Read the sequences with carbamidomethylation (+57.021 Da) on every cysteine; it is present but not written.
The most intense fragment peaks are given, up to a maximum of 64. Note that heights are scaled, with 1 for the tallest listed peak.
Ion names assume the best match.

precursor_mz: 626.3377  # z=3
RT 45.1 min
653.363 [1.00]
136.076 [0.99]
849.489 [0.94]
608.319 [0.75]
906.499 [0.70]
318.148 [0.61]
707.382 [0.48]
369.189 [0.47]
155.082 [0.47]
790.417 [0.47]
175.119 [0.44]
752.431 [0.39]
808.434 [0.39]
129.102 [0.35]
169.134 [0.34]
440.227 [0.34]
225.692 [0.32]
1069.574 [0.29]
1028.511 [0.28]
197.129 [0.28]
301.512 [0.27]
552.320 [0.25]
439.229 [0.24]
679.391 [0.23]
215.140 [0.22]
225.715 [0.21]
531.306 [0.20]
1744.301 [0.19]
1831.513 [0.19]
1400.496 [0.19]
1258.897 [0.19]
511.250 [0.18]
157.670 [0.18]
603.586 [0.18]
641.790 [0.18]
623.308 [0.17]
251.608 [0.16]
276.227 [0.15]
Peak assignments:
175.119	y1
439.229	y3
552.320	y4
653.363	y5
752.431	y6
849.489	y7
906.499	y8
1069.574	y9
369.189	b3
440.227	b4
608.319	b6
707.382	b7
808.434	b8
1028.511	b10
790.417	b8-H2O
679.391	a7
155.082	internal GP
169.134	internal PV-CO
197.129	internal PV
215.140	internal TL
318.148	internal YGP
136.076	imm Y
Proposed peptide: RPDAPAVTYGPVTLTYR
P(correct): 0.99
Modified residues: none
Calculated monoisotopic mass: 1875.9843 Da
Precursor error: +3.7 ppm
Share of listed intensity explained: 76%
Order taken from the database: R1-D3, P5-A6, T15-Y16

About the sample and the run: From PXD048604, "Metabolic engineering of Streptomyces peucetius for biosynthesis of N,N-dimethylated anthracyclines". The biological source of the sample is Streptomyces peucetius subsp. caesius. Enzyme used for proteolysis: trypsin. For these measurements the instrument was Q Exactive HF and fragmentation was done by HCD.